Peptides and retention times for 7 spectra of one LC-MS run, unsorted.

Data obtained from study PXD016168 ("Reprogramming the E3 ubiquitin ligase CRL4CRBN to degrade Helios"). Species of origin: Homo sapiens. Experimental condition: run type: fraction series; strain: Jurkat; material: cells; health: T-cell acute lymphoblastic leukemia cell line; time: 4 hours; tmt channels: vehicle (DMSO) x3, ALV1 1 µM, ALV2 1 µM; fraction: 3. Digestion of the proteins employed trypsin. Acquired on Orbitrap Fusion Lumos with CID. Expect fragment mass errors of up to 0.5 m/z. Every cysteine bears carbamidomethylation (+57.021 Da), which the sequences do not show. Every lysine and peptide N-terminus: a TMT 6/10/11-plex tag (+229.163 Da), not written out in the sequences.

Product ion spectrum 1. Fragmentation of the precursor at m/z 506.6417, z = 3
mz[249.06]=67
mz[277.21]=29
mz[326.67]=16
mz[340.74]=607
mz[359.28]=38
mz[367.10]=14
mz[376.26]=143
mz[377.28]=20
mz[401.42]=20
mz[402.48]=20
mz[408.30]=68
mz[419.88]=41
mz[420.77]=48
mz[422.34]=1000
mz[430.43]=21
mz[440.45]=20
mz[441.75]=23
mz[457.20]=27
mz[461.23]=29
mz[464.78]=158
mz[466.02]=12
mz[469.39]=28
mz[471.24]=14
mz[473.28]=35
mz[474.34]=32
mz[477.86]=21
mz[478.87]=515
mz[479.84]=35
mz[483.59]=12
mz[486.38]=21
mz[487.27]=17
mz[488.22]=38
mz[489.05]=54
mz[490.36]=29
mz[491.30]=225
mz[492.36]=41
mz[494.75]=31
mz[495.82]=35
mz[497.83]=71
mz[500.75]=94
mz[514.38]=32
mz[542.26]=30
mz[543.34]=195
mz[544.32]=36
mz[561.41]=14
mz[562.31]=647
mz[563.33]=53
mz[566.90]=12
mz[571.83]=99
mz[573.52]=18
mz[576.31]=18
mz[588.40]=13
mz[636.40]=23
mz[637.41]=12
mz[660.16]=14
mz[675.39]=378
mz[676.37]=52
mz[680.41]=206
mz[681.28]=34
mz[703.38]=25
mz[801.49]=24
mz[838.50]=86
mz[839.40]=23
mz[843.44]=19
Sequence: SILHYIADK
Confidence: 99%
Fragment annotation:
- 422.34: b5++
- 562.31: y3+
- 340.74: b4++
- 478.87: b6++
- 675.39: y4+
- 491.30: y2+
- 680.41: b4+
- 543.34: b3+
- 376.26: y1+
- 571.83: b8++
- 500.75: prec-H2O+++
- 838.50: y5+
- 563.33: y3+ iso1
- 676.37: y4+ iso1
- 492.36: y2+ iso1
- 419.88: y5++
- 488.22: y6++
- 359.28: y1-NH3+
- 473.28: y2-H2O+
- 681.28: b4+ iso1
- 514.38: b7++
- 839.40: y5+ iso1
- 377.28: y1+ iso1
- 843.44: b5+
Eluted at 101.9 min

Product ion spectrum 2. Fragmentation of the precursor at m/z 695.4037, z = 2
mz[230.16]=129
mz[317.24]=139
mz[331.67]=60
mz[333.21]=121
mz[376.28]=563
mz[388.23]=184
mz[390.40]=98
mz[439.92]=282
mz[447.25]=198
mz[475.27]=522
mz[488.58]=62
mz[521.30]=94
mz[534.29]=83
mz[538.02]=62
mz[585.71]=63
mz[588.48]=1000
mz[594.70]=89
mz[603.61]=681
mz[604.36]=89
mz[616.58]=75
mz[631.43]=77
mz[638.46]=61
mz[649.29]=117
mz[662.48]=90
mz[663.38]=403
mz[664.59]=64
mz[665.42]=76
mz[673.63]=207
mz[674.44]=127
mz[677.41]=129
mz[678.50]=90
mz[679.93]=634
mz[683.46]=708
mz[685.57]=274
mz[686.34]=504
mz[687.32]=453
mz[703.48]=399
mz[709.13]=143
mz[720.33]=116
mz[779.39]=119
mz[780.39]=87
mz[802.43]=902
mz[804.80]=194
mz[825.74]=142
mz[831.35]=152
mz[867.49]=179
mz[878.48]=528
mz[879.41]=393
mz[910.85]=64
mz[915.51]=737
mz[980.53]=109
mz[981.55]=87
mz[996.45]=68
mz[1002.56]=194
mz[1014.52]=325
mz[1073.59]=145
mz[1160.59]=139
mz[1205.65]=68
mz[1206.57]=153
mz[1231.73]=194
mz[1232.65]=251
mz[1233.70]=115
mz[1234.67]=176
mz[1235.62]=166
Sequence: SASPDDIVK
Confidence: 99%
Fragment annotation:
- 588.48: y3+
- 802.43: b6+
- 915.51: y6+
- 376.28: y1+
- 475.27: b3+ or y2+
- 686.34: prec-H2O++
- 703.48: y4+
- 1014.52: b8+
- 447.25: a3+
- 1002.56: y7+
- 388.23: b2+
- 1073.59: y8+
- 317.24: b1+
- 996.45: b8-H2O+
Eluted at 39.3 min

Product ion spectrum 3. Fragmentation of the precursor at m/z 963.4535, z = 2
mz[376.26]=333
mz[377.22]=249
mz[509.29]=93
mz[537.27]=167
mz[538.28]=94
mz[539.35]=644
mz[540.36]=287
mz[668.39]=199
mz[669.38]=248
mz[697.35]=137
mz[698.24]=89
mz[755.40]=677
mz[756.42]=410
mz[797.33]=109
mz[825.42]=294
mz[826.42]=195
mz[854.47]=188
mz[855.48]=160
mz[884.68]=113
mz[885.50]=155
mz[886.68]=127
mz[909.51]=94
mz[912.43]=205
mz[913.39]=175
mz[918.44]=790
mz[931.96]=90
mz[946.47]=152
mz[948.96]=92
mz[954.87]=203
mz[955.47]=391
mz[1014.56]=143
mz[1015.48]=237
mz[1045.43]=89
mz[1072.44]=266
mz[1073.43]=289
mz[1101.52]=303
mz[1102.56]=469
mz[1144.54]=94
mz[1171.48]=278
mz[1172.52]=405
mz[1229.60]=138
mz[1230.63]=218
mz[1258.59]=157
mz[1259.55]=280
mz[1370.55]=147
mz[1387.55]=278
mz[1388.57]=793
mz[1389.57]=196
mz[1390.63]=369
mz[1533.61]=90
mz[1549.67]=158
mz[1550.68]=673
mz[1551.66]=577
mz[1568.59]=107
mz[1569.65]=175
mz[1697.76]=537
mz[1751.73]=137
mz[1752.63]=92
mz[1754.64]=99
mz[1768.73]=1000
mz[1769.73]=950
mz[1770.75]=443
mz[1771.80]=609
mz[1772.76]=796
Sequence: FCCQSCVSEYK
Confidence: 99%
Fragment annotation:
- 755.40: y4+
- 1550.68: b10+
- 539.35: y2+
- 1551.66: b10+ iso1
- 756.42: y4+ iso1
- 376.26: y1+
- 1101.52: y7+
- 825.42: b4+
- 540.36: y2+ iso1
- 1171.48: b7+
- 1387.55: b9+
- 1072.44: b6+
- 377.22: b1+
- 669.38: a3+
- 912.43: b5+
- 668.39: y3+
- 1389.57: y9+
- 826.42: b4+ iso1
- 854.47: y5+
- 537.27: b2+
- 1549.67: y10+
- 1258.59: b8+
- 1370.55: b9-NH3+
- 1014.56: y6+
- 1229.60: y8+
- 697.35: b3+
- 797.33: a4+
- 509.29: a2+
- 1533.61: b10-NH3+
Eluted at 59.4 min

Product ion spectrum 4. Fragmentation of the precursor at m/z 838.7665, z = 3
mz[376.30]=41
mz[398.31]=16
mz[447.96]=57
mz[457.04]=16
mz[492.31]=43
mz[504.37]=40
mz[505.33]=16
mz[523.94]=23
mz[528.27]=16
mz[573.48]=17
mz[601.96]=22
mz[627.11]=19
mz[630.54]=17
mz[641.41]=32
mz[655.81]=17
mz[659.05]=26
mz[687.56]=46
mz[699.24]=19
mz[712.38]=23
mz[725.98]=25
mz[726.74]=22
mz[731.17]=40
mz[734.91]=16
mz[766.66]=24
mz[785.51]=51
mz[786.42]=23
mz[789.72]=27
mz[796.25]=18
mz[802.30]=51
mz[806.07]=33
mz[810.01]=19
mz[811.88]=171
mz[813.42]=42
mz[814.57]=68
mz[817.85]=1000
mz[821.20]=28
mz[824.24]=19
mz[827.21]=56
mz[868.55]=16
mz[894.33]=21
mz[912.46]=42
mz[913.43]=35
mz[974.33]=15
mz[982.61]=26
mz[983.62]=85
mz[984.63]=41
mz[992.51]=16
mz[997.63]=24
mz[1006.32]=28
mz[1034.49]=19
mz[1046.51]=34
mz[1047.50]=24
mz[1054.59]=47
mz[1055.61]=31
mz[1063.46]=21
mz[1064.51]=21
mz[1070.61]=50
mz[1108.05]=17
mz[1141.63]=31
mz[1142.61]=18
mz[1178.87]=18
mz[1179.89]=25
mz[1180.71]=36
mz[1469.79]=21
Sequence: AFTYTVAASGGGGVNM[Oxidation]GSHQK
Confidence: 99%
Fragment annotation:
- 983.62: y18++ or b7+
- 785.51: y5+
- 1054.59: b8+
- 687.56: y12++
- 912.46: b6+
- 813.42: b5+
- 376.30: y1+
- 504.37: y2+
- 1180.71: b10-H2O+
- 1046.51: y7+
- 641.41: y3+
- 1055.61: b8+ iso1
- 1141.63: b9+
- 659.05: y11++
- 725.98: b14-H2O++
- 1047.50: y7+ iso1
- 712.38: b4+
- 786.42: y5+ iso1
- 523.94: y7++
- 1142.61: b9+ iso1
- 505.33: y2+ iso1
Eluted at 50.2 min

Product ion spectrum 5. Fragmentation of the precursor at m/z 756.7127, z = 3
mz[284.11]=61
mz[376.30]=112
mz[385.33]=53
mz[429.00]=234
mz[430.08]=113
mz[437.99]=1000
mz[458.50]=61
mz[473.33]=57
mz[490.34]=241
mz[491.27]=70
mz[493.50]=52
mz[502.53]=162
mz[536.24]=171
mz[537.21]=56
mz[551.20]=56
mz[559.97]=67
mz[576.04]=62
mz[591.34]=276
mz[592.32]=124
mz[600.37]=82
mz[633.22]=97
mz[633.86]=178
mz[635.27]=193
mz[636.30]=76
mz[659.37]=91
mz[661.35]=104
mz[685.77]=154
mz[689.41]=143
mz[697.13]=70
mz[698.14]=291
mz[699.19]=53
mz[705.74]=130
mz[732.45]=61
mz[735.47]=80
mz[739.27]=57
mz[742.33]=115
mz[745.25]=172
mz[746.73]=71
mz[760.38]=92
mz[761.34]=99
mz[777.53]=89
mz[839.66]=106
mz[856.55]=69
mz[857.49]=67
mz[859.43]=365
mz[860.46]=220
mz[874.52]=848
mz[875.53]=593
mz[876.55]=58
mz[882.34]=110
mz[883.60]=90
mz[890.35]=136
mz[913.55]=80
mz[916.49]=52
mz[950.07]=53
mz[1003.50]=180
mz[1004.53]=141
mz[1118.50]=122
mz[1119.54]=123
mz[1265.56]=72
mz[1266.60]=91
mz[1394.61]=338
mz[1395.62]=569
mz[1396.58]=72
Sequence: DDNSVVGSDFEPWTNK
Confidence: 99%
Fragment annotation:
- 437.99: y5++
- 874.52: y5+
- 875.53: y5+ iso1
- 859.43: b6+
- 1394.61: b11+
- 698.14: b11++
- 591.34: y3+
- 490.34: y2+
- 860.46: b6+ iso1
- 1003.50: y6+ or b8+
- 502.53: b8++ or y6++
- 890.35: b14++
- 705.74: y10++
- 592.32: y3+ iso1
- 1118.50: b9+
- 742.33: b5-H2O+
- 376.30: y1+
- 839.66: b13++ or y13-NH3++
- 661.35: b4+
- 633.22: y8++ or b10++
- 760.38: b5+
- 777.53: y4+
- 491.27: y2+ iso1
- 856.55: y5-H2O+
- 559.97: b9++
- 576.04: y7++
- 732.45: a5+
- 473.33: y2-NH3+
- 916.49: b7+
Eluted at 122.3 min

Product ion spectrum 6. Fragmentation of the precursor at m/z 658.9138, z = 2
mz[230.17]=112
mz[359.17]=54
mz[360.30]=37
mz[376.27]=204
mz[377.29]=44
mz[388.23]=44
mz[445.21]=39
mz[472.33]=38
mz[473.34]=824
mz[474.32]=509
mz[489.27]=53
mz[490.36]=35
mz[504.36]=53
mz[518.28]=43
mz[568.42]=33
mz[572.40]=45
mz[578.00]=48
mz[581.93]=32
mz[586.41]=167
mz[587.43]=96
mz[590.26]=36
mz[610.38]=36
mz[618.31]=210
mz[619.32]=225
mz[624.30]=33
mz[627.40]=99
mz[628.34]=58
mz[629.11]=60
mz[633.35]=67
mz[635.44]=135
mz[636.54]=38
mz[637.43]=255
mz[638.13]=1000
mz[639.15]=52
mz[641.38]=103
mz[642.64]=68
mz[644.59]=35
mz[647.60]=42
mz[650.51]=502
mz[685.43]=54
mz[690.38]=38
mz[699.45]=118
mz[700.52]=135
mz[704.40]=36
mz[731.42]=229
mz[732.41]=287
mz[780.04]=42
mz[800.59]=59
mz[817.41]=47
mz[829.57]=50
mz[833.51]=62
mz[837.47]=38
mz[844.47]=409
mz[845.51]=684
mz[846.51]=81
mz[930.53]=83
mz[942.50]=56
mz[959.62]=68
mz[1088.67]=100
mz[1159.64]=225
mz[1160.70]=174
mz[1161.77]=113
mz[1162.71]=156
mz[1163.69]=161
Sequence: GTTELLPK
Confidence: 99%
Fragment annotation:
- 473.34: y2+
- 844.47: b6+
- 731.42: b5+
- 618.31: b4+
- 376.27: y1+
- 586.41: y3+
- 699.45: y4+
- 359.17: y1-NH3+
- 489.27: b3+
- 388.23: b2+
- 377.29: y1+ iso1
- 568.42: y3-H2O+
Eluted at 62.9 min

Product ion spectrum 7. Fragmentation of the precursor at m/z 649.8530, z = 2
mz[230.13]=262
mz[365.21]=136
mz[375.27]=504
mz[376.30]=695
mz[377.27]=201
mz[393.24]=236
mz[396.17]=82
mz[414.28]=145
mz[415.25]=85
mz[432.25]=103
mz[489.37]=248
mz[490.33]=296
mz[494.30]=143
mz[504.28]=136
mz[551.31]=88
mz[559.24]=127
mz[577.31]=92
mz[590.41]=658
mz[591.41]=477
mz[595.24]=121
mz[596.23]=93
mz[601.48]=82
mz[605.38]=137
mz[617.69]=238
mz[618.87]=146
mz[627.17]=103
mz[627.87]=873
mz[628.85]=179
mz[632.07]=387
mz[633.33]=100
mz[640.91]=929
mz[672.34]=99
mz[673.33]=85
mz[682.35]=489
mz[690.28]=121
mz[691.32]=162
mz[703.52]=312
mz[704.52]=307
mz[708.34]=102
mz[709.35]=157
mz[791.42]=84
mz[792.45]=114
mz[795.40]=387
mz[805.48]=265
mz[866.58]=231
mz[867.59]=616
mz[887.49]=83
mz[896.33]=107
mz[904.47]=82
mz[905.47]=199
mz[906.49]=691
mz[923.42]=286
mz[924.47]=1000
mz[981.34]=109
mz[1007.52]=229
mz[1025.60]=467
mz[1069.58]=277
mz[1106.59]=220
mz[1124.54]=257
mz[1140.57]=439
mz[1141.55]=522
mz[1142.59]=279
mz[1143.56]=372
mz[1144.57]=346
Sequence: YTGMLETVR
Confidence: 99%
Fragment annotation:
- 924.47: b6+
- 640.91: prec-H2O++
- 906.49: y8+
- 375.27: y3+
- 682.35: b4+
- 1025.60: b7+
- 795.40: b5+
- 805.48: y7+
- 1124.54: b8+
- 393.24: b1+
- 1007.52: b7-H2O+
- 1106.59: b8-H2O+
- 494.30: b2+
- 504.28: y4+
- 365.21: a1+
- 551.31: b3+
Eluted at 65.1 min